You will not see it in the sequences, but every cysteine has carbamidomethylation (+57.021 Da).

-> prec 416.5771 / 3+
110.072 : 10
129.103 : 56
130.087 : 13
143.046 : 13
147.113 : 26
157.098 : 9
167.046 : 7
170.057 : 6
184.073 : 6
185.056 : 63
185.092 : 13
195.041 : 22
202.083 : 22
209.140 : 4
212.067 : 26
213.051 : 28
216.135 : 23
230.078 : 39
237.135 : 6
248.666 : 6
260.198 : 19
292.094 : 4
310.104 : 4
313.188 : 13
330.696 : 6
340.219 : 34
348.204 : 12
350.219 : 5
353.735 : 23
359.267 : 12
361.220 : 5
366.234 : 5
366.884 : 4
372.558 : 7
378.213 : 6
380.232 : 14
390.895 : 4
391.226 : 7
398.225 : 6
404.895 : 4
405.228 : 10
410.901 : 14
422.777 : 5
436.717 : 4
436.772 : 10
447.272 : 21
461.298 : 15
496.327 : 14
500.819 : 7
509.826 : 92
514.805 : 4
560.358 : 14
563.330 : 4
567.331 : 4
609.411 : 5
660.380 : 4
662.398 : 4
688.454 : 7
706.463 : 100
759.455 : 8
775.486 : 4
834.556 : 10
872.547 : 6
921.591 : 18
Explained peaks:
y1 +K	147.11
y2 +I	260.20
y3 +V	359.27
y4 +H	496.33
y4²⁺	248.67
y5 +L	609.41
y6 +P	706.46
y6²⁺	353.74
y7 +K	834.56
y8 +S	921.59
y8²⁺	461.30
y9²⁺ +P	509.83
y9³⁺	340.22
b2 +N(+0.98)N	230.08
y1-H2O	129.10
y1-NH3	130.09
y9-H2O²⁺	500.82
b2-H2O	212.07
b2-NH3	213.05
b3-NH3	310.10
b8-NH3²⁺	436.72
a2	202.08
precursor-NH3³⁺	410.90
int(PS-CO)	157.10
int(PS)	185.09
int(HV-CO)	209.14
int(SK)	216.14
int(HV)	237.14
int(PSK)	313.19
int(PLH)	348.20
int(LHV)	350.22
int(PLHV)	447.27
int(PLHVI)	560.36
immonium H	110.07
Shortlist:
1) N(+0.98)NPSKPLHVIK (prob. 65%)
2) NN(+0.98)PSKPLHVIK (prob. 35%)
The peaks do not settle the modification site.
Source protein: WD repeat-containing protein 1 (WDR1, O75083) | Species: Homo sapiens | Measured neutral mass: 1246.709 Da

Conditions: Species: Homo sapiens. The enzyme used for digestion was trypsin. The spectra were recorded with HCD fragmentation.